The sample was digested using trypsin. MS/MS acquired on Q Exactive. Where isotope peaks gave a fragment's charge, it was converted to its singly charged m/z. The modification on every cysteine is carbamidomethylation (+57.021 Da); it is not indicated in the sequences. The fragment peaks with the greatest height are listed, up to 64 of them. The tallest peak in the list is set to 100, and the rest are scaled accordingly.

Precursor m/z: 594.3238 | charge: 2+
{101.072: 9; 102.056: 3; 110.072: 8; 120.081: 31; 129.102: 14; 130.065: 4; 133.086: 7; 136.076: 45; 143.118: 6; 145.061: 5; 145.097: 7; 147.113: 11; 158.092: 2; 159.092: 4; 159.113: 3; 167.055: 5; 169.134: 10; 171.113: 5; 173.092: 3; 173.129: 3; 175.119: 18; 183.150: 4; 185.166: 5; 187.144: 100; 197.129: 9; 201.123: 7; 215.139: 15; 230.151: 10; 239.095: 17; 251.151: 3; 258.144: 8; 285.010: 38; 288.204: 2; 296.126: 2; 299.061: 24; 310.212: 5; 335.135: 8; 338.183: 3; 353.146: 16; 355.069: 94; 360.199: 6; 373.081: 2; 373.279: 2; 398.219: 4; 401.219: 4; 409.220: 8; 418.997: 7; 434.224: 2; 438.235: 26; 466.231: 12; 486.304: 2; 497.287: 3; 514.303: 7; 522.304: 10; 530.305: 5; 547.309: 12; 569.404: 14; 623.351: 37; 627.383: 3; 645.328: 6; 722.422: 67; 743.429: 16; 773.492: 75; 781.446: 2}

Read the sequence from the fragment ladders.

In neutral form, the 2+ precursor at m/z 594.3238 has a mass of 1186.633 Da.

y series from the C-terminal end, starting value H2O + H+ (19.018):
y1 175.119: +156.101 = R
y2 338.183: +163.064 = Y
y3 409.220: +71.037 = A
y4 522.304: +113.084 = L/I
y5 623.351: +101.047 = T
y6 722.422: +99.071 = V
From the last y ion up to MH+: 465.22 = an open gap

b series from the N-terminal end, starting value H+ (1.007):
b? 296.126: +295.119 = an open gap
b? 353.146: +57.020 = G
b? 466.231: +113.085 = L/I

So far the sequence reads <295.119>GLVTLAYR, with masses in place of the unread parts. Each L may be isoleucine.

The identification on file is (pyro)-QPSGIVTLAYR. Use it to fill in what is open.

(pyro)-QPS weighs 295.117, for the gap of 295.119.
Total: 1186.635 Da calculated, 1186.633 Da from the precursor.

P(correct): 0.99
Marked peaks: Q immonium at 101.072, Y immonium at 136.076, y1-NH3 at 158.092, y1 at 175.119, internal SGI at 258.144, b3 at 296.126, b4-H2O at 335.135, y2 at 338.183, b4 at 353.146, y3 at 409.220, a5 at 438.235, b5 at 466.231, y4 at 522.304, y5 at 623.351, y6 at 722.422